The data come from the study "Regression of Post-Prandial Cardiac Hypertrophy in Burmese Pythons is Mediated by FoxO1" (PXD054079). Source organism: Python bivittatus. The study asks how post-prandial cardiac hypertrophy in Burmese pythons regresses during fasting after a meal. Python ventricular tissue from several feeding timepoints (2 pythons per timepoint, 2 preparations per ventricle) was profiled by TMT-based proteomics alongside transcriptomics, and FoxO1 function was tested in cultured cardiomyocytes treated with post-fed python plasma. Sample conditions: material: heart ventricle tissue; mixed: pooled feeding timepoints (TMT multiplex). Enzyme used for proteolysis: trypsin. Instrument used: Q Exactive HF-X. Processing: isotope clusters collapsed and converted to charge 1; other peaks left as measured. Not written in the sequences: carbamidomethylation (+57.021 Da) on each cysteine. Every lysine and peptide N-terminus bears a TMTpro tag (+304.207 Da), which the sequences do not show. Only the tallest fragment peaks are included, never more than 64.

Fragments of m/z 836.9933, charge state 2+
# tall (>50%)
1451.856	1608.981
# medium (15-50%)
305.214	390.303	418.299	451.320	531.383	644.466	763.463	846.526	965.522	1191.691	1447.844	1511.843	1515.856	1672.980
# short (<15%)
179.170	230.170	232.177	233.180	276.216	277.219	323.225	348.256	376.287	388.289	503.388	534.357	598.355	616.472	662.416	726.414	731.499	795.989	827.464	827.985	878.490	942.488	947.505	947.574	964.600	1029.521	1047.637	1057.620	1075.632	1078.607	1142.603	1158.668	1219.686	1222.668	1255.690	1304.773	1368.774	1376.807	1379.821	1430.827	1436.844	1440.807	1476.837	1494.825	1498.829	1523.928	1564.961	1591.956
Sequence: ILISDTQM[+15.9949]K
Est. probability: 99%
Precursor error: -0.4 ppm | Share of listed intensity explained: 54% | Bond coverage: 8 of 8 | From protein: Titin (TTN, A0A9F5I8Y1) | Observed mass: 1671.972 Da
Peaks accounted for: y_1+ (451.320), y_2+ (598.355), y_3+ (726.414), y_4+ (827.464), y_5+ (942.488), y_6+ (1029.521), y_7+ (1142.603), y_8+ (1255.690), b_1+ (418.299), b_2+ (531.383), b_3+ (644.466), b_4+ (731.499), b_5+ (846.526), b_6+ (947.574), b_7+ (1075.632), b_8+ (1222.668), y_2-CH4SO+ (534.357), y_3-CH4SO+ (662.416), y_4-CH4SO+ (763.463), y_5-CH4SO+ (878.490), y_6-CH4SO+ (965.522), y_7-CH4SO+ (1078.607), y_8-CH4SO+ (1191.691), b_7-H2O+ (1057.620), b_8-CH4SO+ (1158.668), a_1+ (390.303), a_2+ (503.388), a_3+ (616.472), a_7+ (1047.637), parent-H2O++ (827.985), parent+ (1672.980), tag ion (305.214)